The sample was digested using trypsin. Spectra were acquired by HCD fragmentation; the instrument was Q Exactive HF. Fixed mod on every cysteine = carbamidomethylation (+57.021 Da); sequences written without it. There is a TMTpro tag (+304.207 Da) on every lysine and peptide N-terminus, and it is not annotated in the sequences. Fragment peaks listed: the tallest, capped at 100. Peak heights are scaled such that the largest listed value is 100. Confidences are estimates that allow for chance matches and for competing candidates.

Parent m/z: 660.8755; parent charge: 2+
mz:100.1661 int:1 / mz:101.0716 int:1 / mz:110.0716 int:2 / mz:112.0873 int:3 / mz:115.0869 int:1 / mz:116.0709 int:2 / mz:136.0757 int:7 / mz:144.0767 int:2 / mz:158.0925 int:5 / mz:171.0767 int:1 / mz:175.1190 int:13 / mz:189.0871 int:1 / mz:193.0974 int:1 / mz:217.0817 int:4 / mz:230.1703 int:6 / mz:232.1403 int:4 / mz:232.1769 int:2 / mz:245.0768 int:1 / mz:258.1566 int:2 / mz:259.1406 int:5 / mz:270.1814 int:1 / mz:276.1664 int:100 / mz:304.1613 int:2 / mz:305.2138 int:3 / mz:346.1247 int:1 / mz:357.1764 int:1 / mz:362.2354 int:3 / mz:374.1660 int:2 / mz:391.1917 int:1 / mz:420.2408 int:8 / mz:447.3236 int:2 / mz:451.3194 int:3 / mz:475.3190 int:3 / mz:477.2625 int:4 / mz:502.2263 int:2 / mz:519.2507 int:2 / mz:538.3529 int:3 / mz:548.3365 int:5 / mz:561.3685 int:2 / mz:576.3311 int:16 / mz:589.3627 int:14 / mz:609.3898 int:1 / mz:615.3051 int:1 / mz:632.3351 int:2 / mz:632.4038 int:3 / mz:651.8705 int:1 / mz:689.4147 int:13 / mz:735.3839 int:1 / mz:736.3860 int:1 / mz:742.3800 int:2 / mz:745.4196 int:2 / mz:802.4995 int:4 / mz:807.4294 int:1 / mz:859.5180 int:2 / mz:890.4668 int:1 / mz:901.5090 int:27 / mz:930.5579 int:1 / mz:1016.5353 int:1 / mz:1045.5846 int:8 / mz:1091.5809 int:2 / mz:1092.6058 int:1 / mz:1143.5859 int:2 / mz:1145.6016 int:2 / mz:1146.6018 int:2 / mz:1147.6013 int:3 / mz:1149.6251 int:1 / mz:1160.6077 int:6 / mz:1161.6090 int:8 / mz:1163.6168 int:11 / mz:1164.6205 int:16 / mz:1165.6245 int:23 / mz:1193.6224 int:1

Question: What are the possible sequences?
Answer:
  DGVILGADTR [high]

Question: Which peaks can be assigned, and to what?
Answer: 175.12 y_1, 276.17 y_2, 391.19 y_3, 519.25 y_5, 632.34 y_6, 745.42 y_7, 901.51 y_9, 420.24 b_1, 477.26 b_2, 576.33 b_3, 689.41 b_4, 802.50 b_5, 859.52 b_6, 930.56 b_7, 1045.58 b_8, 158.09 y_1-NH3, 258.16 y_2-H2O, 259.14 y_2-NH3, 374.17 y_3-NH3, 502.23 y_5-NH3, 615.31 y_6-NH3, 548.34 a_3, 651.87 precursor-H2O^2, 189.09 int. DT-CO, 217.08 int. DT, 270.18 int. GVI, 357.18 int. LGAD, 112.09 R-NH3 immonium, 305.21 tag ion

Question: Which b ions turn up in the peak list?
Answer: b1, b2, b3, b4, b5, b6, b7 and b8.

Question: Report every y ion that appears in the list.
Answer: y1, y2, y3, y5, y6, y7 and y9.

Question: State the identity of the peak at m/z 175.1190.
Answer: Peak at m/z 175.1190, assigned y_1: the last residue (R), charge 1+.